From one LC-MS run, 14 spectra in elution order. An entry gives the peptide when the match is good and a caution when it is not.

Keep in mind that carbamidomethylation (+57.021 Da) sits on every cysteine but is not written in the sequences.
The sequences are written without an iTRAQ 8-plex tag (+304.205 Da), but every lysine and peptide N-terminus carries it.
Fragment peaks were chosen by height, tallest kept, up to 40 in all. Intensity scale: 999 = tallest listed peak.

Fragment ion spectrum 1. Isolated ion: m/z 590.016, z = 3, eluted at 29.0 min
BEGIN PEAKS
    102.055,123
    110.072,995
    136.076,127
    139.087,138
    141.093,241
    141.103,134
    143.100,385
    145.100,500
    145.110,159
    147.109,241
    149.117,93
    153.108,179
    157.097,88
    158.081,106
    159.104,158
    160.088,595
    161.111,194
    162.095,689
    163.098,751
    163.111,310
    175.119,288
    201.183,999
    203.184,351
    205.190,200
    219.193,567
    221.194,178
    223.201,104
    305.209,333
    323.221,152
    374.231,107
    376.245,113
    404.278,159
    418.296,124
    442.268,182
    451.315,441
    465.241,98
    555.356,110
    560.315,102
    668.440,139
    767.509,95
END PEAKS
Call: HLLVHAPEDK at M+1
ID confidence: about even
Ion assignments:
102.055 → imm. E
110.072 → imm. H
442.268 → b1
451.315 → y1
555.356 → b2
668.440 → b3
767.509 → b4

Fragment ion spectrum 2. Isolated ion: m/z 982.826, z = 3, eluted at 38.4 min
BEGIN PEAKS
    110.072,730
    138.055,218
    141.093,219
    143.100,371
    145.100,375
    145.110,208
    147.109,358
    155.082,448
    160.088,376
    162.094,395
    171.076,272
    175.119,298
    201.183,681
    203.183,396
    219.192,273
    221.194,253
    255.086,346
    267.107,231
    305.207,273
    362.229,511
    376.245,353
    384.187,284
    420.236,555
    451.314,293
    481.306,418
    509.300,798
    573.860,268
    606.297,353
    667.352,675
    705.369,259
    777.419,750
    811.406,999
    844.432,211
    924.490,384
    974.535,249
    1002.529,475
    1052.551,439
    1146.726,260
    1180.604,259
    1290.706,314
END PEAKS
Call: GFPGNPGAP(ox)GSPGPAGQQGAIGSP(ox)GPAGPR
ID confidence: less likely
Ion assignments:
175.119 → y1
362.229 → b1
481.306 → a2
509.300 → b2
667.352 → y7
777.419 → b5
811.406 → y9
844.432 → y19^2+
924.490 → y10
974.535 → a8
1002.529 → b8
1052.551 → y12
1180.604 → y13

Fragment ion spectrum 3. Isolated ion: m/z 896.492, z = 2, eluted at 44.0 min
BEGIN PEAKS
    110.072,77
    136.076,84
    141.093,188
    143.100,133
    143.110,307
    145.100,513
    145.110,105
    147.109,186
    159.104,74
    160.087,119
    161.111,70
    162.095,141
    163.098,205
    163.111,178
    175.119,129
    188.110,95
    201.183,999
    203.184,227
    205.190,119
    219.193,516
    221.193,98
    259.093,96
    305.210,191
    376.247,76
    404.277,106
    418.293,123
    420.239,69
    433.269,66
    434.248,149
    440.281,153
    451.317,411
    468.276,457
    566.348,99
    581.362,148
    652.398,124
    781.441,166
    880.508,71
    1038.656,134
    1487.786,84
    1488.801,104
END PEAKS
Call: YLAEVATGDDK at M+2
ID confidence: almost certain
Monoisotopic mass: 1788.9719 Da
Ion assignments:
136.076 → imm. Y
440.281 → a1
451.317 → y1
468.276 → b1
566.348 → y2
581.362 → b2
652.398 → b3
781.441 → b4
880.508 → b5

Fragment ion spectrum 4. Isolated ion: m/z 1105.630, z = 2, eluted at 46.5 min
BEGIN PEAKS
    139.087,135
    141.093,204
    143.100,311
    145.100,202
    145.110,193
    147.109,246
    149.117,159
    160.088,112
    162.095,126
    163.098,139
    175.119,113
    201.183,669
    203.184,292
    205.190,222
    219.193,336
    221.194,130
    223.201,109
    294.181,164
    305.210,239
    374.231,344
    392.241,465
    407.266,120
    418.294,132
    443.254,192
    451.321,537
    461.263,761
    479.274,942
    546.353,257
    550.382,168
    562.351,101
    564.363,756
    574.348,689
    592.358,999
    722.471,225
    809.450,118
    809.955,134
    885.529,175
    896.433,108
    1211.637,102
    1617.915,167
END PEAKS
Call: SSLPPVLGTESDATVK at M+1
ID confidence: almost certain
Monoisotopic mass: 2208.2463 Da
Ion assignments:
294.181 → internal PPV
305.210 → whole tag
392.241 → b1
407.266 → internal LPPV
451.321 → y1
461.263 → b2-18
479.274 → b2
550.382 → y2
564.363 → a3
574.348 → b3-18
592.358 → b3
722.471 → y4
809.450 → y13^2+
809.955 → y13^2+ iso1
885.529 → b6
1211.637 → y9
1617.915 → y13

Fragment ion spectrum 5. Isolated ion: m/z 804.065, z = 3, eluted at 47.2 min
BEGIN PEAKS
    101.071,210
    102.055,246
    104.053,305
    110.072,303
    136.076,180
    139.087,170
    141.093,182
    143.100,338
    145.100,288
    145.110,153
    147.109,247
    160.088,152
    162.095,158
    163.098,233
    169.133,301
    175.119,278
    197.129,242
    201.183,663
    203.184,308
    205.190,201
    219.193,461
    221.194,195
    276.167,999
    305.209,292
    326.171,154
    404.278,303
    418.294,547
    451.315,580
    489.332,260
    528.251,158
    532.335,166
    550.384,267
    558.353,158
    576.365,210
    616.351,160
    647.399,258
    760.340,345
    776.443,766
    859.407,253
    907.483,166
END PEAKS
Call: LASAEMQGSELQVTMHDTR at M+2
ID confidence: highly likely
Monoisotopic mass: 2407.1778 Da
Ion assignments:
101.071 → imm. Q
102.055 → imm. E
104.053 → imm. M
110.072 → imm. H
175.119 → y1
276.167 → y2
305.209 → whole tag
418.294 → b1
489.332 → b2
528.251 → y4
558.353 → b3-18
576.365 → b3
647.399 → b4
760.340 → y6
776.443 → b5
859.407 → y7
907.483 → b6

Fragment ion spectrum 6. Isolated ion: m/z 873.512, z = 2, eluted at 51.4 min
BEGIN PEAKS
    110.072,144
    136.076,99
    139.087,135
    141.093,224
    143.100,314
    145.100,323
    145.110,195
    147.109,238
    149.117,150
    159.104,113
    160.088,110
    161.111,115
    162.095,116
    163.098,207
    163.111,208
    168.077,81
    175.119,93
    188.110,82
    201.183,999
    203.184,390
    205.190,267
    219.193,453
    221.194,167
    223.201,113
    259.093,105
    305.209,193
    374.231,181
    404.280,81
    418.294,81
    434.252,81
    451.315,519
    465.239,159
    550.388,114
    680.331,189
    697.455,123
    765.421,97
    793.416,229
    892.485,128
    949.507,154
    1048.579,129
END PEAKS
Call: CGTGIVGVFVK at M+1
ID confidence: almost certain
Monoisotopic mass: 1744.0167 Da
Ion assignments:
451.315 → y1
465.239 → b1
550.388 → y2
680.331 → b4
697.455 → y3
765.421 → a5
793.416 → b5
892.485 → b6
949.507 → b7
1048.579 → b8

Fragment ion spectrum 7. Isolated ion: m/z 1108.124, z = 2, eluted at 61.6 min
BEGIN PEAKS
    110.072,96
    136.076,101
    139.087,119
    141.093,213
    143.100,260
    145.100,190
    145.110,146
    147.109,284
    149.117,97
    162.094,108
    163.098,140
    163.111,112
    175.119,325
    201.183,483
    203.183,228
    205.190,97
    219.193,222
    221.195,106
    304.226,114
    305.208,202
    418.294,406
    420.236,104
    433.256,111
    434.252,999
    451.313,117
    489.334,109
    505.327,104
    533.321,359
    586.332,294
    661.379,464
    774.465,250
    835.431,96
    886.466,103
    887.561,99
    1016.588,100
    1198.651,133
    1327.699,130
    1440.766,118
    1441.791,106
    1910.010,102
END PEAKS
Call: EVQLVETGGGLIQPGGSLR at M+1
ID confidence: highly likely
Monoisotopic mass: 2213.2322 Da
Ion assignments:
175.119 → y1
434.252 → b1
505.327 → a2
533.321 → b2
586.332 → y6
661.379 → b3
774.465 → b4
1440.766 → y15
1910.010 → b17-17

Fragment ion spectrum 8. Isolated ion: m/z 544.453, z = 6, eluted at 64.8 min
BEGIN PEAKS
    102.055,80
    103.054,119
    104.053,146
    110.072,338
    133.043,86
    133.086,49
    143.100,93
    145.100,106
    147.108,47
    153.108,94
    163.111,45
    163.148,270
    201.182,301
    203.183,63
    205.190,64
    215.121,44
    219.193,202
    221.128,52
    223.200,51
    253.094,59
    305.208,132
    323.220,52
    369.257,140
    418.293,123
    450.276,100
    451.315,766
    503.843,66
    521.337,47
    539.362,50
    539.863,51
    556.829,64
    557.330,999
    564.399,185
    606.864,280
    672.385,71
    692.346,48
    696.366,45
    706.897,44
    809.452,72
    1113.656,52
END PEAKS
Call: LVRPEVDVMCTAFHDNEETFLK at M+3
ID confidence: highly likely
Monoisotopic mass: 3257.6674 Da
Ion assignments:
102.055 → imm. E
104.053 → imm. M
110.072 → imm. H
133.043 → imm. C(cam)
253.094 → internal HD
305.208 → whole tag
418.293 → b1
450.276 → b5^2+
451.315 → y1
557.330 → b7^2+
564.399 → y2
606.864 → b8^2+
672.385 → b9^2+
692.346 → b15^3+
1113.656 → b7

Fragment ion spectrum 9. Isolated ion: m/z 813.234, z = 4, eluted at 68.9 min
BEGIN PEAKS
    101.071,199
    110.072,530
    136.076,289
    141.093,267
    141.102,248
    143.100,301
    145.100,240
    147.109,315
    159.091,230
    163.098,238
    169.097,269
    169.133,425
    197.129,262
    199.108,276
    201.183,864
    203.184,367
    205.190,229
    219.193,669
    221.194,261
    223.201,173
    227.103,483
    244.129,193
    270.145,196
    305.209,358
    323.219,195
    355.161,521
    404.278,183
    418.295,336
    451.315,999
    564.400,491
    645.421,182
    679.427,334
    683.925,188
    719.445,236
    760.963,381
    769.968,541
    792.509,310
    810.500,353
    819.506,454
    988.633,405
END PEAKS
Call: GVAGALRPLVQATVPATPEQPVLDLK at M+1
ID confidence: highly likely
Monoisotopic mass: 3247.9118 Da
Ion assignments:
101.071 → imm. Q
270.145 → internal PAT
305.209 → whole tag
355.161 → internal PEQ
451.315 → y1
564.400 → y2
679.427 → y3
683.925 → b11^2+
719.445 → b12^2+
760.963 → b13-18^2+
769.968 → b13^2+
792.509 → y4
810.500 → b14-18^2+
819.506 → b14^2+
988.633 → y6

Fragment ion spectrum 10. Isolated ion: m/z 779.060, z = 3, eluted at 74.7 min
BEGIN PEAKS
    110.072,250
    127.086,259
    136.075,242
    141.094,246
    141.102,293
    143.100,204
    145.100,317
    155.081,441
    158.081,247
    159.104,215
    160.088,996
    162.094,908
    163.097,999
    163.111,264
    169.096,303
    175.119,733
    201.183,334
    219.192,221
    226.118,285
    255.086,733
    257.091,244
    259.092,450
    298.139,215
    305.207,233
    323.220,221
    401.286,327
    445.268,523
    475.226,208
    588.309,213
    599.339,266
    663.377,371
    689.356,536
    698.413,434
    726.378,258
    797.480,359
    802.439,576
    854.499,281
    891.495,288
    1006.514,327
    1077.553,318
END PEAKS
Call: CAP(ox)GVVGPAEADIDFDIIR
ID confidence: less likely
Ion assignments:
175.119 → y1
401.286 → y3
663.377 → y5
891.495 → y7
1006.514 → y8
1077.553 → y9

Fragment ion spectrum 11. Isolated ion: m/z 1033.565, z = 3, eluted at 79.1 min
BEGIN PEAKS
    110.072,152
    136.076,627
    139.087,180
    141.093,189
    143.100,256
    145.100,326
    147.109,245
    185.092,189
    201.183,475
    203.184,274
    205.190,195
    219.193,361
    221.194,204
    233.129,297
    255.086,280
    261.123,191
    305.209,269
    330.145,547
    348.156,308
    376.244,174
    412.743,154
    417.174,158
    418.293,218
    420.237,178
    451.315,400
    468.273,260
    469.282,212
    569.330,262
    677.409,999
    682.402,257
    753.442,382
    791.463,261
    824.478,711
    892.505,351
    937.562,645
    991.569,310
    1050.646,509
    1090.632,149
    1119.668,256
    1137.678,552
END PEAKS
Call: YTIAALLSPYSYSTTAVVTNPKE at M+1
ID confidence: almost certain
Monoisotopic mass: 3096.6844 Da
Ion assignments:
136.076 → imm. Y
185.092 → internal SP
233.129 → internal PY-28
261.123 → internal PY
305.209 → whole tag
330.145 → internal SPY-18
348.156 → internal SPY
468.273 → b1
569.330 → b2
677.409 → y3
682.402 → b3
753.442 → b4
791.463 → y4
824.478 → b5
892.505 → y5
937.562 → b6
991.569 → y6
1050.646 → b7
1090.632 → y7
1119.668 → b8-18
1137.678 → b8

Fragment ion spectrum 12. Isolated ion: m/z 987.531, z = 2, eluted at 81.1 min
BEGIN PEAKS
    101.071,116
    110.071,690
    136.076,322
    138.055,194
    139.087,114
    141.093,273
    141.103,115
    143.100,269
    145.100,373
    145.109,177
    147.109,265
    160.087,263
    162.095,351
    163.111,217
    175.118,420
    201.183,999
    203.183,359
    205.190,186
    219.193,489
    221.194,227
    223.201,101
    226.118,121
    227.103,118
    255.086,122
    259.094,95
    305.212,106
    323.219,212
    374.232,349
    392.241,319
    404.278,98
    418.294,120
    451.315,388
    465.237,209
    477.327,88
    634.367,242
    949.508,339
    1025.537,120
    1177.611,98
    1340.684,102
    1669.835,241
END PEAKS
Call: SLEYLDLSFNQ(deam)IAR
ID confidence: about even
Next best: SLEYLDLSFN(deam)QIAR [less likely]
Localization is not certain.
Ion assignments (first sequence):
136.076 → imm. Y
175.118 → y1
305.212 → whole tag
392.241 → b1
477.327 → a2
634.367 → b3
949.508 → y8
1025.537 → b6
1177.611 → y10
1340.684 → y11

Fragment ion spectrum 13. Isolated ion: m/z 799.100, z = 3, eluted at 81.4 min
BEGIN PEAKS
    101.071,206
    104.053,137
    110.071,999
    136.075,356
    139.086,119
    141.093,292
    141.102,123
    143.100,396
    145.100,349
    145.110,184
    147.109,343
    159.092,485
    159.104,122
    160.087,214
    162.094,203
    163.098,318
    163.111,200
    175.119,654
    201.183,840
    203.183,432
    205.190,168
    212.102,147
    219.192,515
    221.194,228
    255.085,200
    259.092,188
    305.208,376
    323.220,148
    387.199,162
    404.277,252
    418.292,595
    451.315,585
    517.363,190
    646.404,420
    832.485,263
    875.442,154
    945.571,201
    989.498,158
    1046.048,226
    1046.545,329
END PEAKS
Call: LVEWIIVQCGPD(-h2o)VGRPDR
ID confidence: less likely
Ion assignments:
101.071 → imm. Q
159.092 → imm. W
175.119 → y1
387.199 → y3
418.292 → b1
517.363 → b2
646.404 → b3
832.485 → b4
875.442 → y15^2+
945.571 → b5
989.498 → y17^2+

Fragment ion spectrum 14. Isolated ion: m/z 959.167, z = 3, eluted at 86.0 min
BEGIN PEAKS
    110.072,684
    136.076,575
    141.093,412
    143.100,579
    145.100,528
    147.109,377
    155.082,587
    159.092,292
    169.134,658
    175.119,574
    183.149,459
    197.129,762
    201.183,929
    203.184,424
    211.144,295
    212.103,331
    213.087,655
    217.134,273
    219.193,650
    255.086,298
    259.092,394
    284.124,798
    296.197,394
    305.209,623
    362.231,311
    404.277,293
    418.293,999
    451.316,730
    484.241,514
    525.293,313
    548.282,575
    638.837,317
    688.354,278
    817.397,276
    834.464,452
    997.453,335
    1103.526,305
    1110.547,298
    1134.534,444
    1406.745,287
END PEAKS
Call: GYYEQTGVGPLPVVLFNGMPFER at M+1
ID confidence: highly likely
Monoisotopic mass: 2873.4729 Da
Ion assignments:
136.076 → imm. Y
175.119 → y1
305.209 → whole tag
362.231 → b1
525.293 → b2
548.282 → y4
688.354 → b3
817.397 → b4
997.453 → y8
1103.526 → b7
1110.547 → y9

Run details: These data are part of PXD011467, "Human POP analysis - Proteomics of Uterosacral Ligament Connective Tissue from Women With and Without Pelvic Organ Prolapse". Derived from Homo sapiens. Tissue ground in liquid nitrogen, extracted in SDS/DTT/Tris buffer at 95 °C with sonication, tryptic digestion, iTRAQ labelling, LC-MS/MS on a Q Exactive. Protease for the digest: trypsin. The instrument in this experiment was Q Exactive.